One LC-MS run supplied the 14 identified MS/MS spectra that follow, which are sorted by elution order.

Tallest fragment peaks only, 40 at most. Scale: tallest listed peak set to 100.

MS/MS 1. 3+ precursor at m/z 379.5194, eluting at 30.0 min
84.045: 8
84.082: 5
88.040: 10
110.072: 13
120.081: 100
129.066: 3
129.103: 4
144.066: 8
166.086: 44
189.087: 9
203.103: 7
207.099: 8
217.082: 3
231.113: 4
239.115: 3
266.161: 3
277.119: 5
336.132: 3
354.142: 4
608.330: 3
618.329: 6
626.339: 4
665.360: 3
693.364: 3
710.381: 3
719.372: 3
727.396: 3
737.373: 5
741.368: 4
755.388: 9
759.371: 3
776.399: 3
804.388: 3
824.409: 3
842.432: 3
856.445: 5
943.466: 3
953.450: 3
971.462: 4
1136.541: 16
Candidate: DTHKKMTEF (firm)
Mods: none; Elemental formula: C49H77N13O16S; Intensity explained: 72%; From protein: Zinc finger CCCH-type with G patch domain-containing protein (ZGPAT, Q8N5A5)
Peak annotations: 120.081 [imm. F], 166.086 [y1], 1136.541 [prec], 110.072 [imm. H], 88.040 [a1], 189.087 [a2], 84.045 [imm. E-H2O], 277.119 [y2-H2O], 84.082 [imm. K-NH3], 354.142 [b3], 971.462 [b8], 741.368 [b6], 824.409 [b7-H2O], 217.082 [b2], 239.115 [int TH], 336.132 [b3-H2O], 943.466 [a8], 953.450 [b8-H2O], 266.161 [int HK]

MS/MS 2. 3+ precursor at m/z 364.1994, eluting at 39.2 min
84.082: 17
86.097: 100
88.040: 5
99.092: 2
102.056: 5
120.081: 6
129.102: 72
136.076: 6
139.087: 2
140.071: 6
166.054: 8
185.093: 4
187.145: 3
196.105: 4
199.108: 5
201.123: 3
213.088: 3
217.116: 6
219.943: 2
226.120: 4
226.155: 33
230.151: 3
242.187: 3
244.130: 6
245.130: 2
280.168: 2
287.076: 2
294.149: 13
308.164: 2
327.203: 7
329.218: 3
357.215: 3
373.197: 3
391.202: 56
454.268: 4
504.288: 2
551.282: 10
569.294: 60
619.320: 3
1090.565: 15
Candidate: ETIKDLPKM[+15.9949] (firm)
Mods: oxidation on M9; Elemental formula: C47H83N11O16S; Intensity explained: 68%; From protein: TBC1 domain family member 9B (TBC1D9B, Q66K14)
Peak annotations: 86.097 [imm. L/I], 569.294 [b5-H2O], 391.202 [y3], 226.155 [int PK], 84.082 [imm. K-NH3], 294.149 [y2], 166.054 [y1], 327.203 [y3-CH4SO], 244.130 [y4-NH3^2+], 102.056 [a1], 88.040 [imm. D], 196.105 [y3^2+], 454.268 [b4-H2O], 357.215 [int IKD], 230.151 [y2-CH4SO], 242.187 [int IK], 213.088 [b2-H2O], 619.320 [y5], 504.288 [y4]

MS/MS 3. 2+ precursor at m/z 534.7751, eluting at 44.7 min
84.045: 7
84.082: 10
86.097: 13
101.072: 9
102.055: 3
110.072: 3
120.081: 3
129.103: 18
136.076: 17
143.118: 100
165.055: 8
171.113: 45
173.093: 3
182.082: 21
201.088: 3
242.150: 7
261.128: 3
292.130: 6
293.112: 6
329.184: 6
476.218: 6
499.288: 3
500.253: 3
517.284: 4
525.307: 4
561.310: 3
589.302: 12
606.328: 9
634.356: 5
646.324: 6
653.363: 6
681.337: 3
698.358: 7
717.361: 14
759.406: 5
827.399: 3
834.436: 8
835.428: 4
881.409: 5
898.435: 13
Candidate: AVAEKM[+15.9949]LQY (firm)
Mods: oxidation on M6; Elemental formula: C47H77N11O15S; Intensity explained: 78%; From protein: StAR-related lipid transfer protein 5 (STARD5, Q9NSY2)
Peak annotations: 143.118 [a2], 171.113 [b2], 182.082 [y1], 136.076 [imm. Y], 898.435 [y7], 86.097 [imm. L/I], 84.082 [imm. K-NH3], 101.072 [imm. Q], 834.436 [y7-CH4SO], 84.045 [imm. E-H2O], 698.358 [y5], 242.150 [b3], 476.218 [int AEKM[+15.9949]], 646.324 [b6], 292.130 [y2-H2O], 293.112 [y2-NH3], 329.184 [int AEK], 634.356 [y5-CH4SO], 759.406 [b7], 881.409 [y7-NH3], 517.284 [int KM[+15.9949]LQ], 827.399 [y6], 201.088 [int AE], 173.093 [int AE-CO], 102.055 [imm. E], 261.128 [int M[+15.9949]L], 499.288 [b5]

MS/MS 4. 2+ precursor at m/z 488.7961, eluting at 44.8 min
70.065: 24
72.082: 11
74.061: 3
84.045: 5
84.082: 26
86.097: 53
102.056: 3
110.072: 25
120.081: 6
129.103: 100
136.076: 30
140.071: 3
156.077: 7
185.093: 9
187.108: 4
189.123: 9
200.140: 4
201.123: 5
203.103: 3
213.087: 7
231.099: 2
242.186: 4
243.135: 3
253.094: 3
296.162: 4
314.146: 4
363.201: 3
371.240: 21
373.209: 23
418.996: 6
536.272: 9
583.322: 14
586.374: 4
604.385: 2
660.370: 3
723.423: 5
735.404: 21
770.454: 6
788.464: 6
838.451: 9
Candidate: LKAKYPSLG (firm)
Mods: none; Elemental formula: C46H77N11O12; Intensity explained: 45%; From protein: Alpha-endosulfine (ENSA, O43768)
Peak annotations: 86.097 [imm. L/I], 136.076 [imm. Y], 84.082 [imm. K-NH3], 70.065 [imm. P], 373.209 [y4], 735.404 [y7], 189.123 [y2], 536.272 [y5], 770.454 [b7-H2O], 788.464 [b7], 242.186 [b2], 586.374 [b5-H2O], 363.201 [int AKY], 604.385 [b5]

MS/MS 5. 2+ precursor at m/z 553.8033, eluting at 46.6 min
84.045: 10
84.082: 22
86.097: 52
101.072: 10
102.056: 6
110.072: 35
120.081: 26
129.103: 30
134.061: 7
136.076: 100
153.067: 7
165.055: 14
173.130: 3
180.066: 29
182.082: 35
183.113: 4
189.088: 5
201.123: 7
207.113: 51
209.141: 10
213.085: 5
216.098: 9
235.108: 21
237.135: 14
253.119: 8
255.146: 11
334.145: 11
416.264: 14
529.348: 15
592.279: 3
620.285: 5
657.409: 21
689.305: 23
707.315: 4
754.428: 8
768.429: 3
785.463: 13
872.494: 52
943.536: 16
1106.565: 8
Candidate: YASQQIRQI (firm)
Mods: none; Elemental formula: C48H79N15O15; Intensity explained: 53%; From protein: Triple functional domain protein (TRIO, O75962)
Peak annotations: 136.076 [imm. Y], 872.494 [y7], 86.097 [imm. L/I], 207.113 [a2], 657.409 [y5], 235.108 [b2], 943.536 [y8], 529.348 [y4], 416.264 [y3], 785.463 [y6], 84.045 [imm. Q-NH3], 101.072 [imm. Q], 216.098 [int SQ]

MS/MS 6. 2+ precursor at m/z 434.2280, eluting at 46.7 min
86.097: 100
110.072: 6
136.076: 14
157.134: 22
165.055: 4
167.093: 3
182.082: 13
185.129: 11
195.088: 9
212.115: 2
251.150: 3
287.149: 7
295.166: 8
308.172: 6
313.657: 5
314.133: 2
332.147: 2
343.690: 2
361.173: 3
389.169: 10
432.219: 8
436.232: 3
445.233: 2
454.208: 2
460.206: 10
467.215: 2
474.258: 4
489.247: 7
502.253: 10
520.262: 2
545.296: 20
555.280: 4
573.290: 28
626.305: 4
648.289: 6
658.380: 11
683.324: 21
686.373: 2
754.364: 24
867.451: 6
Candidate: LAGHGHLY (firm)
Mods: none; Elemental formula: C40H58N12O10; Intensity explained: 86%; From protein: Fatty acid synthase (FASN, P49327)
Peak annotations: 86.097 [imm. L/I], 573.290 [b6], 754.364 [y7], 157.134 [a2], 683.324 [y6], 545.296 [a6], 136.076 [imm. Y], 182.082 [y1], 185.129 [b2], 658.380 [a7], 389.169 [int GHGH], 195.088 [int GH], 295.166 [y2], 489.247 [y4], 287.149 [b6^2+], 867.451 [prec], 308.172 [int GHL], 110.072 [imm. H], 313.657 [y5^2+], 555.280 [b6-H2O], 626.305 [y5], 167.093 [int GH-CO], 251.150 [int HL], 436.232 [b5], 686.373 [b7], 343.690 [b7^2+], 445.233 [int HGHL], 332.147 [int HGH]

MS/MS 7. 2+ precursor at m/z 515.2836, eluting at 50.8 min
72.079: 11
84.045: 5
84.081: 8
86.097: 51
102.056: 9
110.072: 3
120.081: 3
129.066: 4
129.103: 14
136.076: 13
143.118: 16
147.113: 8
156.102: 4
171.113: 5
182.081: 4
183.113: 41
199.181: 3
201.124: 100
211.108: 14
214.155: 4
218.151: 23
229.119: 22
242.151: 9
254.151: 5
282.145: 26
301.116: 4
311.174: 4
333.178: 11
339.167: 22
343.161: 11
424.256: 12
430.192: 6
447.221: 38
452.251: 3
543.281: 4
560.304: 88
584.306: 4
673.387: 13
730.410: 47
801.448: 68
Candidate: EVAGIINDAK (firm)
Mods: none; Elemental formula: C44H76N12O16; Intensity explained: 87%; From protein: Cytoskeleton-associated protein 5 (CKAP5, Q14008)
Peak annotations: 201.124 [a2], 560.304 [y5], 801.448 [y8], 86.097 [imm. L/I], 730.410 [y7], 447.221 [y4], 282.145 [b3-H2O], 218.151 [y2], 339.167 [b4-H2O], 229.119 [b2], 143.118 [int VA-CO], 129.103 [y1-H2O], 211.108 [b2-H2O], 673.387 [y6], 333.178 [y3], 343.161 [int IND], 72.079 [imm. V], 242.151 [int AGI], 102.056 [a1], 147.113 [y1], 84.081 [imm. K-NH3], 430.192 [y4-NH3], 84.045 [imm. E-H2O], 171.113 [int VA], 129.066 [int AG], 301.116 [int NDA], 543.281 [y5-NH3], 452.251 [b5-H2O]

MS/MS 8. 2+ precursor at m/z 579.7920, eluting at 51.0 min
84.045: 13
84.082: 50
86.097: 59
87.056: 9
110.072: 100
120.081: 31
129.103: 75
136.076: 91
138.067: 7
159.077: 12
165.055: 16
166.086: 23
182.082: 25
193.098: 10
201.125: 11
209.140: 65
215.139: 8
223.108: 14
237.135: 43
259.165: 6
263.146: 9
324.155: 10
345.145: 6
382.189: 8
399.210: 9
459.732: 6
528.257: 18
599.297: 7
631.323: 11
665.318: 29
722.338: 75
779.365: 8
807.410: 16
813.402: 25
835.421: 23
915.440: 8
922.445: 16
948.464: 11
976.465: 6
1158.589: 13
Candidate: HVYQHGLTGF (firm)
Mods: none; Elemental formula: C54H75N15O14; Intensity explained: 67%; From protein: Bcl-2 homologous antagonist/killer (BAK1, Q16611)
Peak annotations: 110.072 [imm. H], 136.076 [imm. Y], 722.338 [b6], 209.140 [a2], 86.097 [imm. L/I], 237.135 [b2], 120.081 [imm. F], 665.318 [b5], 166.086 [y1], 835.421 [b7], 528.257 [b4], 922.445 [y8], 223.108 [y2], 84.045 [imm. Q-NH3], 159.077 [int TG], 631.323 [y6], 324.155 [y3], 215.139 [int LT], 382.189 [b3-H2O], 976.465 [b9-NH3], 459.732 [b8-H2O^2+]

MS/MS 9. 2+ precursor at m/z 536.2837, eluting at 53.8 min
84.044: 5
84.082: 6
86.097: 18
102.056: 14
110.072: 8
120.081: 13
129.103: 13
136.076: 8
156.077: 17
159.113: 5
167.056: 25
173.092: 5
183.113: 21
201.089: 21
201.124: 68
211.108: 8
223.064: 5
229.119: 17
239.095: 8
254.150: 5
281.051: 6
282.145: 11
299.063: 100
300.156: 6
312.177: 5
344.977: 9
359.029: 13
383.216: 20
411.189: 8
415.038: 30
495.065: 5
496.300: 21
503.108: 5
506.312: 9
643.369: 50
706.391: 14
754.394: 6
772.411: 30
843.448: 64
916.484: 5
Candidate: EVAEFLARH (firm)
Mods: none; Elemental formula: C48H74N14O14; Intensity explained: 59%
Peak annotations: 201.124 [a2], 843.448 [y7], 643.369 [y5], 772.411 [y6], 496.300 [y4], 201.089 [int AE], 383.216 [y3], 86.097 [imm. L/I], 229.119 [b2], 156.077 [y1], 102.056 [a1], 120.081 [imm. F], 282.145 [b3-H2O], 411.189 [b4-H2O], 211.108 [b2-H2O], 110.072 [imm. H], 754.394 [y6-H2O], 300.156 [b3], 312.177 [y2], 173.092 [int AE-CO], 916.484 [b8], 84.044 [imm. E-H2O]

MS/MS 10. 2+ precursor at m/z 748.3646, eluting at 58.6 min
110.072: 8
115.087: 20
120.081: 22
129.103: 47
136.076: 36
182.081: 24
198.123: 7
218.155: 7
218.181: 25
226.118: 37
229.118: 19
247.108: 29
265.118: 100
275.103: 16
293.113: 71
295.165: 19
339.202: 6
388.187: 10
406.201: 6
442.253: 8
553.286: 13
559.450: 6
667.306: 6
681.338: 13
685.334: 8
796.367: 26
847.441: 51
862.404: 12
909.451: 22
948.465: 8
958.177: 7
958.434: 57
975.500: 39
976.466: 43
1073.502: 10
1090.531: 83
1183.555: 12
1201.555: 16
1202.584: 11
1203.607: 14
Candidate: EYIDQGRNPQLY (firm)
Mods: none; Elemental formula: C66H98N18O22; Intensity explained: 66%; From protein: Mediator of RNA polymerase II transcription subunit 10 (MED10, Q9BTT4)
Peak annotations: 265.118 [a2], 1090.531 [y9], 293.113 [b2], 958.434 [b8-H2O], 847.441 [y7], 975.500 [y8], 226.118 [int PQ], 136.076 [imm. Y], 182.081 [y1], 295.165 [y2], 229.118 [int ID], 275.103 [b2-H2O], 1201.555 [b10], 1203.607 [y10], 862.404 [b7], 1183.555 [b10-H2O], 388.187 [b3-H2O], 1073.502 [b9], 198.123 [int PQ-CO], 406.201 [b3], 339.202 [int PQL]

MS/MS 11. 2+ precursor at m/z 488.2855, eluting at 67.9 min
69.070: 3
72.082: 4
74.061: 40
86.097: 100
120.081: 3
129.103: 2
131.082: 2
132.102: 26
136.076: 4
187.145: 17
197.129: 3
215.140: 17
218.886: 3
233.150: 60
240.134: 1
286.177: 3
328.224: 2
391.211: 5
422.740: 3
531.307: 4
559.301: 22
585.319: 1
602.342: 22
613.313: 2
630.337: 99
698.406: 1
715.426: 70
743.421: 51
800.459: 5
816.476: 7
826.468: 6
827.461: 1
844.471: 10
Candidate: RAYPAAITI (firm)
Mods: none; Elemental formula: C45H74N12O12; Intensity explained: 92%; From protein: E3 ubiquitin-protein ligase UBR5 (UBR5, O95071)
Peak annotations: 86.097 [imm. L/I], 630.337 [b6], 715.426 [a7], 233.150 [y2], 743.421 [b7], 74.061 [imm. T], 132.102 [y1], 559.301 [b5], 602.342 [a6], 215.140 [y2-H2O], 844.471 [b8], 816.476 [a8], 391.211 [b3], 136.076 [imm. Y], 531.307 [a5], 286.177 [int AIT], 422.740 [b8^2+], 613.313 [b6-NH3], 328.224 [y3-H2O], 240.134 [int PAA]

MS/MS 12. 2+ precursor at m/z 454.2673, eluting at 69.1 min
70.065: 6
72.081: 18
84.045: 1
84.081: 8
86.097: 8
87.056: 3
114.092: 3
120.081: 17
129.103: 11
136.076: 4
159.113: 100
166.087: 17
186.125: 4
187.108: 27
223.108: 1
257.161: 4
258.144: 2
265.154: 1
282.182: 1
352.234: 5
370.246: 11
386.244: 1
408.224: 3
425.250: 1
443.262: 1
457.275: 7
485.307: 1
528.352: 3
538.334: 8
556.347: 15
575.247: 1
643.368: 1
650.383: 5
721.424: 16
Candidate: SVAGKLSVF (firm)
Mods: none; Elemental formula: C42H70N10O12; Intensity explained: 84%; From protein: ADP-ribosylation factor GTPase-activating protein 3 (ARFGAP3, Q9NP61)
Peak annotations: 159.113 [a2], 187.108 [b2], 72.081 [imm. V], 166.087 [y1], 120.081 [imm. F], 721.424 [y7], 556.347 [b6], 370.246 [int AGKL], 84.081 [imm. K-NH3], 538.334 [b6-H2O], 86.097 [imm. L/I], 650.383 [y6], 257.161 [int AGK], 186.125 [int GK], 528.352 [a6], 258.144 [b3], 425.250 [b5-H2O], 265.154 [y2], 443.262 [b5]

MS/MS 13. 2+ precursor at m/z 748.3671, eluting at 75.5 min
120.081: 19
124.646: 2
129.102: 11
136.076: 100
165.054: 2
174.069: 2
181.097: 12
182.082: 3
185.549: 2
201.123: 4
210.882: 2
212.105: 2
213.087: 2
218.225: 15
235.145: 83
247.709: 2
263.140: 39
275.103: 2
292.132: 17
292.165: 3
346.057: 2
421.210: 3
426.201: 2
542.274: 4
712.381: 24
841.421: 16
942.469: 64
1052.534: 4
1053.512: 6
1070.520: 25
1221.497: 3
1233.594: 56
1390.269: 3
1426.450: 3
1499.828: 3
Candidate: YVYQTEGIRGFY (firm)
Mods: none; Elemental formula: C71H98N16O20; Intensity explained: 86%; From protein: Solute carrier family 25 member 33 (SLC25A33, Q9BSK2)
Peak annotations: 136.076 [imm. Y], 235.145 [a2], 942.469 [y8], 1233.594 [y10], 263.140 [b2], 1070.520 [y9], 712.381 [y6], 120.081 [imm. F], 292.132 [int YQ], 841.421 [y7], 1053.512 [y9-NH3], 1052.534 [y9-H2O], 542.274 [y4], 182.082 [y1], 421.210 [y7^2+], 426.201 [b3]

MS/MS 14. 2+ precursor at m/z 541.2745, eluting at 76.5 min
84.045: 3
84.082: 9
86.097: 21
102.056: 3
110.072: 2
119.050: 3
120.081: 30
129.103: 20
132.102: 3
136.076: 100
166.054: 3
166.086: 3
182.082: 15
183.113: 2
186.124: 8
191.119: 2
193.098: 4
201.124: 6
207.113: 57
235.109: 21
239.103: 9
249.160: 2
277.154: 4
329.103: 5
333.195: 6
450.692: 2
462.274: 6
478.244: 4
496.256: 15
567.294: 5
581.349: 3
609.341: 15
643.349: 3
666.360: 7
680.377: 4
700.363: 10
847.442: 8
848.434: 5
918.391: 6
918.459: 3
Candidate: YAFGKYLGY (firm)
Mods: none; Elemental formula: C55H72N10O13; Intensity explained: 75%; From protein: 5'-nucleotidase (NT5E, P21589)
Peak annotations: 136.076 [imm. Y], 207.113 [a2], 120.081 [imm. F], 235.109 [b2], 86.097 [imm. L/I], 182.082 [y1], 496.256 [int FGKY], 700.363 [y6], 84.082 [imm. K-NH3], 239.103 [y2], 847.442 [y7], 186.124 [int GK], 462.274 [int GKYL], 333.195 [int FGK], 567.294 [b5], 277.154 [int YL], 643.349 [y5], 249.160 [int YL-CO]

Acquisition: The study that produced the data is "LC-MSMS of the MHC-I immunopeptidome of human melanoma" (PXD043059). The sample was prepared from Homo sapiens. Conditions of this sample: extract: MHC class I immunoprecipitated peptides. The peptides were not produced by a protease digestion step. Spectrometer: orbitrap.